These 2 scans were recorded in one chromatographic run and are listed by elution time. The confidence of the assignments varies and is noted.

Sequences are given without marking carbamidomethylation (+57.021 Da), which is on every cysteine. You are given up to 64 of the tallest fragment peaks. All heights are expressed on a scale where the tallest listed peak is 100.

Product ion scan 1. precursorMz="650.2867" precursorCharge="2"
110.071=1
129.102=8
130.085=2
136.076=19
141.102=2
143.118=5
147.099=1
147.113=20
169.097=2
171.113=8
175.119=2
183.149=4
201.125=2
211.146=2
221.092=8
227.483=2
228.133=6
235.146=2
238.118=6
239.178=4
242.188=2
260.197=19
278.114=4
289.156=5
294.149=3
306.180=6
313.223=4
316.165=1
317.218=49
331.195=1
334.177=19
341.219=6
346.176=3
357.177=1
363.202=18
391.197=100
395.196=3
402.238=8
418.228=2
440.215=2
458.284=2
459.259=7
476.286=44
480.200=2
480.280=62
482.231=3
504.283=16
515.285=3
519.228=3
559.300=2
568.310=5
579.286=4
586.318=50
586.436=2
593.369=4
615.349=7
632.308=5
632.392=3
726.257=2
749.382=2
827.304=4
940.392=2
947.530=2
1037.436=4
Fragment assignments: no assignments
Candidate sequences: unknown

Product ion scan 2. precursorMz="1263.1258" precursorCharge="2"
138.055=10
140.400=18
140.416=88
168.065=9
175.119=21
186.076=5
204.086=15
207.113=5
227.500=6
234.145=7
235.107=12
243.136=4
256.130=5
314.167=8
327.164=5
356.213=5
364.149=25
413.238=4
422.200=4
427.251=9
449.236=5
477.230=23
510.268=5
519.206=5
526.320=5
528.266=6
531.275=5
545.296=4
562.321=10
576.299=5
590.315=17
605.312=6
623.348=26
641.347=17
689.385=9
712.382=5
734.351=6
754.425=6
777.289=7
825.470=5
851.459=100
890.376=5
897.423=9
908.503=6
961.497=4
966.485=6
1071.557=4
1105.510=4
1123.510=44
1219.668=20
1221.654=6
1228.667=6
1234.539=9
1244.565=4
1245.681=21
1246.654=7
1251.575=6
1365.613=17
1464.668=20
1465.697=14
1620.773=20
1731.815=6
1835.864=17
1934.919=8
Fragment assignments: no assignments
Candidate sequences: no reliable match

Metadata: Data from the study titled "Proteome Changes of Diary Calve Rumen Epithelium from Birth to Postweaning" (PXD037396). Organism of origin: Bos taurus. Conditions of this sample: strain: Holstein; material: rumen epithelium. Digestion protease: trypsin. Setup: Q Exactive HF, HCD.